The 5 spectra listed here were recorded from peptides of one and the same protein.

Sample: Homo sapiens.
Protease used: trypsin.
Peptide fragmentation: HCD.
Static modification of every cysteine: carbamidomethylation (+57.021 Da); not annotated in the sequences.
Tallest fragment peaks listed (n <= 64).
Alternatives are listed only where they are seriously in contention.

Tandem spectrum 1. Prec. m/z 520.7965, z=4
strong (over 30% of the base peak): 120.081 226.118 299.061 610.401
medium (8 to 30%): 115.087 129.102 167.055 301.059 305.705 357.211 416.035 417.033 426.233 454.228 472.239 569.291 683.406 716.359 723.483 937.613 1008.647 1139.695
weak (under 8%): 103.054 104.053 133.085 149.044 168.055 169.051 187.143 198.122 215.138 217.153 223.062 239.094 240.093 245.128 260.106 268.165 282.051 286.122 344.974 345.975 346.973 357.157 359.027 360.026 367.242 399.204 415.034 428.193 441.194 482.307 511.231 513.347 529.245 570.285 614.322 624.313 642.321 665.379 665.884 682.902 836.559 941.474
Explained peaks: 513.347 [y4]; 610.401 [y5 +P]; 305.705 [y5 2+]; 723.483 [y6 +L]; 836.559 [y7 +L]; 937.613 [y8 +T]; 1008.647 [y9 +A]; 1139.695 [y10 +M]; 682.902 [y12 2+ +PQ]; 357.211 [b3 +KDI]; 472.239 [b4 +D]; 569.291 [b5 +P]; 716.359 [b6 +F]; 941.474 [b8 +PQ]; 129.102 [y1-H2O]; 226.118 [b2-H2O]; 454.228 [b4-H2O]; 187.143 [TL-CO internal]; 215.138 [TL internal]; 245.128 [PF internal]; 260.106 [QM internal]; 357.157 [PQM internal]; 367.242 [PLR internal]; 428.193 [PQMA internal]; 441.194 [DIDP internal]; 529.245 [PQMAT internal]; 642.321 [PQMATL internal]; 104.053 [M immonium]; 120.081 [F immonium]; 683.406 [y12 2+ isotope]
What it could be:
* KDIDPFPQMATLLPLRPK (prob. 99%)

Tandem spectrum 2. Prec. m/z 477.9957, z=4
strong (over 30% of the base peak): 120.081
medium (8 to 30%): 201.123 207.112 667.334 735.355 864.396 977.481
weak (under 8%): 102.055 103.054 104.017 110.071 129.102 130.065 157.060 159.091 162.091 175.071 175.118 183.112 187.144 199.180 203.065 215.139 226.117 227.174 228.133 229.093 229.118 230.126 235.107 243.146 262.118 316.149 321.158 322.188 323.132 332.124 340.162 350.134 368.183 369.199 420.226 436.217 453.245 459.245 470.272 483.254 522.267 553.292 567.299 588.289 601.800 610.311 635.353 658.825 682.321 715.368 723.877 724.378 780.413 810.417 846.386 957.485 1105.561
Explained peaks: 175.118 [y1 +R]; 322.188 [y2 +F]; 459.245 [y3 +H]; 230.126 [y3 2+]; 588.289 [y4 +E]; 735.355 [y5 +F]; 368.183 [y5 2+]; 864.396 [y6 +E]; 977.481 [y7 +L]; 553.292 [y8 2+ +K]; 369.199 [y8 3+]; 610.311 [y9 2+ +N]; 667.334 [y10 2+ +N]; 723.877 [y11 2+ +L]; 780.413 [y12 2+ +L]; 235.107 [b2 +FS]; 350.134 [b3 +D]; 846.386 [y6-H2O]; 601.800 [y9-NH3 2+]; 658.825 [y10-NH3 2+]; 715.368 [y11-NH3 2+]; 332.124 [b3-H2O]; 207.112 [a2]; 175.071 [SD-CO internal]; 199.180 [LL-CO internal]; 201.123 [DL-CO internal]; 203.065 [SD internal]; 227.174 [LL internal]; 228.133 [LN internal]; 229.093 [NN internal]; 229.118 [DL internal]; 243.146 [NK internal]; 316.149 [SDL internal]; 470.272 [LNNK internal]; 102.055 [E immonium]; 110.071 [H immonium]; 120.081 [F immonium]; 724.378 [y11 2+ isotope]
What it could be:
* FSDLLNNKLEFEHFR (prob. 99%)

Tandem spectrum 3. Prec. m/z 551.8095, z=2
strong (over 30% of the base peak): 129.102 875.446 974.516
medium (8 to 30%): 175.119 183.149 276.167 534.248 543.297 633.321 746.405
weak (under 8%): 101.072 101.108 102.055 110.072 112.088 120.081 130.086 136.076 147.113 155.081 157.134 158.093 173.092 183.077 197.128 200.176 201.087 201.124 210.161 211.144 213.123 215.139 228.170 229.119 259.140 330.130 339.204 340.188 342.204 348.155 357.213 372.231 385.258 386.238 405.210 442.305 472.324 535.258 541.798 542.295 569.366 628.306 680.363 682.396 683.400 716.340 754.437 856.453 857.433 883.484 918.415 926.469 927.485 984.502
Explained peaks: 175.119 [y1 +R]; 276.167 [y2 +T]; 405.210 [y3 +E]; 534.248 [y4 +E]; 633.321 [y5 +V]; 746.405 [y6 +L]; 875.446 [y7 +E]; 974.516 [y8 +V]; 228.170 [b2 +KV]; 357.213 [b3 +E]; 569.366 [b5 +LV]; 158.093 [y1-NH3]; 259.140 [y2-NH3]; 857.433 [y7-H2O]; 210.161 [b2-H2O]; 211.144 [b2-NH3]; 339.204 [b3-H2O]; 340.188 [b3-NH3]; 101.108 [a1]; 200.176 [a2]; 543.297 [precursor-NH3 2+]; 201.124 [VE-CO internal]; 229.119 [VE internal]; 342.204 [VEL internal]; 102.055 [E immonium]; 112.088 [R-NH3 immonium]
What it could be:
* KVELVEETR (prob. 99%)

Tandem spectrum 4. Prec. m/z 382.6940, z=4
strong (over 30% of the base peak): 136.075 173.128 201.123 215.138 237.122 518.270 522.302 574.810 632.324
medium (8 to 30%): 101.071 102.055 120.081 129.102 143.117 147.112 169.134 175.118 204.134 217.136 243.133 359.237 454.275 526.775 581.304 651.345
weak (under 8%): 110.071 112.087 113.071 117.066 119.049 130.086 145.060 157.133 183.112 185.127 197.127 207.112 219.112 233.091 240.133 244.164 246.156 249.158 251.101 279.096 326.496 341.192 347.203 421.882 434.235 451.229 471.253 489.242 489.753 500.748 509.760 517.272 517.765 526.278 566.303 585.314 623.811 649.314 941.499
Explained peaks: 175.118 [y1 +R]; 451.229 [y3 +FE]; 489.753 [y7 2+]; 518.270 [y8 2+ +G]; 574.810 [y9 2+ +I]; 632.324 [y10 2+ +D]; 421.882 [y10 3+]; 509.760 [y8-NH3 2+]; 566.303 [y9-NH3 2+]; 623.811 [y10-NH3 2+]; 237.122 [a2]; 102.055 [E immonium]; 112.087 [R-NH3 immonium]; 120.081 [F immonium]; 136.075 [Y immonium]
What it could be:
* TYDIGNRKEFER (prob. 99%)

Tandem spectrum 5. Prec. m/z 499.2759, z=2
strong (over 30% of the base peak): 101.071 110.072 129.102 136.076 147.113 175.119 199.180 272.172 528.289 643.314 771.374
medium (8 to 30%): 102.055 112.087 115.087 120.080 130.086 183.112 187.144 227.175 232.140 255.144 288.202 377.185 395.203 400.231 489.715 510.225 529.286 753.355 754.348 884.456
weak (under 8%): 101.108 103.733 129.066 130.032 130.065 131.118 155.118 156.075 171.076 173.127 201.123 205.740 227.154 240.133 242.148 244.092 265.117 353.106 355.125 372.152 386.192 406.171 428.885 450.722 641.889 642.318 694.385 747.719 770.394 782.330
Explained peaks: 175.119 [y1 +R]; 272.172 [y2 +P]; 400.231 [y3 +Q]; 528.289 [y4 +Q]; 643.314 [y5 +N(+0.98)]; 771.374 [y6 +Q]; 386.192 [y6 2+]; 884.456 [y7 +L]; 227.175 [b2 +IL]; 255.144 [y2-NH3]; 754.348 [y6-NH3]; 199.180 [a2]; 242.148 [LQ internal]; 244.092 [QN(+0.98) internal]; 372.152 [QN(+0.98)Q internal]; 101.071 [Q immonium]; 112.087 [R-NH3 immonium]
What it could be:
* ILQN(+0.98)QQPR (prob. 98%)

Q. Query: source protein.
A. Regulator of G-protein signaling 22 (RGS22, Q8NE09).

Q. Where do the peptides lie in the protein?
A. ILQNQQPR (71-78), TYDIGNRKEFER (406-417), KDIDPFPQMATLLPLRPK (536-553), KVELVEETR (787-795), FSDLLNNKLEFEHFR (853-867).

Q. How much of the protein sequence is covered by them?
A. 62 of 1264 residues covered (5%).